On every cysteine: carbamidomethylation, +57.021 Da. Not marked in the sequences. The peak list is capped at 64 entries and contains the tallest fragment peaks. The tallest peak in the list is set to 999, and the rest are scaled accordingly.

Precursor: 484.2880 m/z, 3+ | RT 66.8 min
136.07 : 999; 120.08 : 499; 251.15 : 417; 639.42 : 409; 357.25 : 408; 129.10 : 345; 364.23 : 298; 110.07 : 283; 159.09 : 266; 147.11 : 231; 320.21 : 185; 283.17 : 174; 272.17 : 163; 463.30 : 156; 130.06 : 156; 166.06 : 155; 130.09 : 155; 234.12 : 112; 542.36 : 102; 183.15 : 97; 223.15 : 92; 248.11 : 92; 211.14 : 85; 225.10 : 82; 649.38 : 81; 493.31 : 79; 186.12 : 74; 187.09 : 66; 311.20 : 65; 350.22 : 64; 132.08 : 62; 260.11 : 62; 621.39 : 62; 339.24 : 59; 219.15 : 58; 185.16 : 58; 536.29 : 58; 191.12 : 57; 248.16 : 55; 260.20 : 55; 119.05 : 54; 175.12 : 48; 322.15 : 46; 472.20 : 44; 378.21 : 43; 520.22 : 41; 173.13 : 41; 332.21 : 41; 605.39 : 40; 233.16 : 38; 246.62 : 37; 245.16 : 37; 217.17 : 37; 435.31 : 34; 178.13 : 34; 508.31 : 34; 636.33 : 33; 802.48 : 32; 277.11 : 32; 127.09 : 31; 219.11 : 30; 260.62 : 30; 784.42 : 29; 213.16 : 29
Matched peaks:
mz,ion
110.07,Imm-H
129.10,y1-H2O
130.09,y1-NH3
136.07,Imm-Y
147.11,y1
159.09,Imm-W
183.15,internal-PL-CO
185.16,internal-LV-CO
186.12,internal-GK
211.14,internal-PL
213.16,internal-LV
223.15,a2
251.15,b2
260.20,y2
283.17,internal-PGK
320.21,y6++
339.24,y3-H2O
350.22,internal-HLV
357.25,y3
364.23,b3
435.31,a4
463.30,b4
493.31,internal-PGKPL
536.29,internal-HLVW
542.36,y5
639.42,y6
649.38,b5
802.48,y7
Match: IHLVWYPGKPLK [firm, 99%]
Elemental formula: C73H111N17O14; Share of listed intensity explained: 68%; Bond coverage: 9 of 11; Protein match: Retinoic acid receptor responder protein 1 (RARRES1, P49788); Residues: 252-263; Neutral mass: 1449.842 Da; Order not fixed by the main ion series: I1-H2, G8-K9

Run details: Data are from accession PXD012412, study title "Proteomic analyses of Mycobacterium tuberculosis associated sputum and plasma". Species listed for the study: Mycobacterium tuberculosis and Homo sapiens. Sample conditions: extract: FASP tryptic digest. Protein digestion was performed with trypsin. The instrument was Q Exactive, and the fragmentation method was HCD.